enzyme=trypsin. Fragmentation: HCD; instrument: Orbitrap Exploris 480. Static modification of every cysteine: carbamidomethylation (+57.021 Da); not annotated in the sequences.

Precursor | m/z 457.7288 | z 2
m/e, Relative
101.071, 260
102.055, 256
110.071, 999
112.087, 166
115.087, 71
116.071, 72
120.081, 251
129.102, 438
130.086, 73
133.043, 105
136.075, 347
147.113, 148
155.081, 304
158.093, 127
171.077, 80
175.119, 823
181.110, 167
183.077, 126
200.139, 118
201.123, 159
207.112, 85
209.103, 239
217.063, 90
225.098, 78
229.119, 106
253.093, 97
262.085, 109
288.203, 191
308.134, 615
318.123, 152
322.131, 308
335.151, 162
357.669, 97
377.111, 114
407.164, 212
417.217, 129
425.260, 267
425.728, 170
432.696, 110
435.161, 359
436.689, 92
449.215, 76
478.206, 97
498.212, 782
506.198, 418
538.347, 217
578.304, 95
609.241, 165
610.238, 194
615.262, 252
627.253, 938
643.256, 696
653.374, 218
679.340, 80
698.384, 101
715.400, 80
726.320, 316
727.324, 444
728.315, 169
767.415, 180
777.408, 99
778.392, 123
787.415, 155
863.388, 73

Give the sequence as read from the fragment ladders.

Neutral mass 913.443 Da (precursor m/z 457.7288, 2+).

y series read C-terminus first; origin at water plus a proton (19.018):
y1 175.119: +156.101 = R
y2 288.203: +113.084 = L/I
y3 425.260: +137.057 = H
y4 538.347: +113.087 = L/I
y5 653.374: +115.027 = D
y6 767.415: +114.041 = N
From the end of the y ladder to the whole peptide (MH+): 147.04 = M(+15.99)

b series | from N-terminus | start H+ (1.007):
b2 262.085: +261.078 = a gap that may be C(+57.02) + T, or M(+15.99) + N (this step gives no order)
b3 377.111: +115.026 = D
b5 627.253: +250.142 = a gap that may be H + L/I (this step gives no order)
Delta (MH+ - H2O - last b): 269.19 = a gap that may be L/I + R (this step gives no order)

Peptide: M(+15.99)NDIHLR | calculated mass: 913.444 Da. Caveat: nothing in these steps tells L from I.

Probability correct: 0.99
Identified fragments: Imm-H at 110.071, Imm-R-NH3 at 112.087, y1-NH3 at 158.093, y1 at 175.119, b2 at 262.085, y2 at 288.203, b3 at 377.111, y3 at 425.260, parent-CH4SO(2+) at 425.728, parent-NH3(2+) at 449.215, y4 at 538.347, b5-H2O at 609.241, b5 at 627.253, y5 at 653.374, y6 at 767.415